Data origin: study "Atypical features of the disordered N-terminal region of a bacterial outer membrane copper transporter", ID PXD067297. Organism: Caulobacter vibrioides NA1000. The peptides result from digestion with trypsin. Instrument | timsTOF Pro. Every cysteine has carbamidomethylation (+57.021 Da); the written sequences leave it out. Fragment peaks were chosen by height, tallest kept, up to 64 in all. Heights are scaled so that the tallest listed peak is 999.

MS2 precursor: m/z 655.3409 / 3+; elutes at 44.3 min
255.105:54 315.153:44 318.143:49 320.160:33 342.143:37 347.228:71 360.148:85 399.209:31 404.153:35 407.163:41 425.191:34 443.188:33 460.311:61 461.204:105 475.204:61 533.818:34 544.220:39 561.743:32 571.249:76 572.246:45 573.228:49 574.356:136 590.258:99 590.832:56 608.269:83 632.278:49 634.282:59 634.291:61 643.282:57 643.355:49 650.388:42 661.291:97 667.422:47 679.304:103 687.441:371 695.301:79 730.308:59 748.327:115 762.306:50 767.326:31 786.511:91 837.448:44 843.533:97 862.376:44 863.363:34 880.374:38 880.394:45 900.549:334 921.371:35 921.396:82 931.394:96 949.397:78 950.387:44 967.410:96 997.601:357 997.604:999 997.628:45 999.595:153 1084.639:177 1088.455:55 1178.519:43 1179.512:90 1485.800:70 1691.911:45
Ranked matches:
- GGSASTFASNSPGGVINLISK (confidence 50%)
- GGSASTFASNSPGGVINLLSK (confidence 50%)
Measured neutral mass: 1963.001 Da
Interpreted peaks (top candidate): b4-H2O at 255.105 | int(TFA) at 320.160 | b5-H2O at 342.143 | y3 at 347.228 | b5 at 360.148 | b6-H2O at 443.188 | y4 at 460.311 | b6 at 461.204 | y11-H2O²⁺ at 533.818 | y5 at 574.356 | b7-H2O at 590.258 | y12-H2O²⁺ at 590.832 | b7 at 608.269 | y13²⁺ at 643.355 | b8-H2O at 661.291 | b8 at 679.304 | y6 at 687.441 | b9-H2O at 748.327 | y7 at 786.511 | y17-H2O²⁺ at 837.448 | y8 at 843.533 | b10-H2O at 862.376 | b10-NH3 at 863.363 | b10 at 880.374 | y9 at 900.549 | b11-H2O at 949.397 | b11-NH3 at 950.387 | b11 at 967.410 | y10 at 997.604 | y11 at 1084.639 | b14 at 1178.519 | y15-H2O at 1485.800 | y17 at 1691.911